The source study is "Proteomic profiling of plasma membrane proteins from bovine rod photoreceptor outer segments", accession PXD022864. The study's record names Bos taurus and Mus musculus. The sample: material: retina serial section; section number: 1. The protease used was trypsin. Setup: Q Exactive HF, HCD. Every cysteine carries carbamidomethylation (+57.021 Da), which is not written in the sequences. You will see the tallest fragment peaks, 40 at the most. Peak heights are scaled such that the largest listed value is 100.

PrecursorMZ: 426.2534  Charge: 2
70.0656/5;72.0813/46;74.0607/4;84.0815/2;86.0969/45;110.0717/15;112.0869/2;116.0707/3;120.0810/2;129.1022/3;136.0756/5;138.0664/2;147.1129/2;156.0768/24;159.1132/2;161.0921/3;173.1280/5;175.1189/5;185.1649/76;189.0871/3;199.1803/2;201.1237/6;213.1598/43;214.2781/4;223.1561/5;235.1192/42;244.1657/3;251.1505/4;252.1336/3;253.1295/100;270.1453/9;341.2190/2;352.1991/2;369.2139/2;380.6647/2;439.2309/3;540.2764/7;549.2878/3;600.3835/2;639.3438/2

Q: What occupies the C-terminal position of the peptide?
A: The residue is histidine (H).

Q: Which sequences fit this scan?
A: VLVTSVPH (99%)

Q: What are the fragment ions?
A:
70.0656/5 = imm(P);72.0813/46 = imm(V);74.0607/4 = imm(T);84.0815/2 = ?;86.0969/45 = imm(L/I);110.0717/15 = imm(H);112.0869/2 = ?;116.0707/3 = ?;120.0810/2 = ?;129.1022/3 = ?;136.0756/5 = ?;138.0664/2 = y(1)-H2O;147.1129/2 = ?;156.0768/24 = y(1);159.1132/2 = ?;161.0921/3 = internal TS-CO;173.1280/5 = internal VT-CO;175.1189/5 = ?;185.1649/76 = a(2);189.0871/3 = internal TS;199.1803/2 = ?;201.1237/6 = internal VT;213.1598/43 = b(2);214.2781/4 = ?;223.1561/5 = ?;235.1192/42 = y(2)-H2O;244.1657/3 = ?;251.1505/4 = ?;252.1336/3 = ?;253.1295/100 = y(2);270.1453/9 = ?;341.2190/2 = ?;352.1991/2 = y(3);369.2139/2 = ?;380.6647/2 = ?;439.2309/3 = y(4);540.2764/7 = y(5);549.2878/3 = ?;600.3835/2 = ?;639.3438/2 = y(6)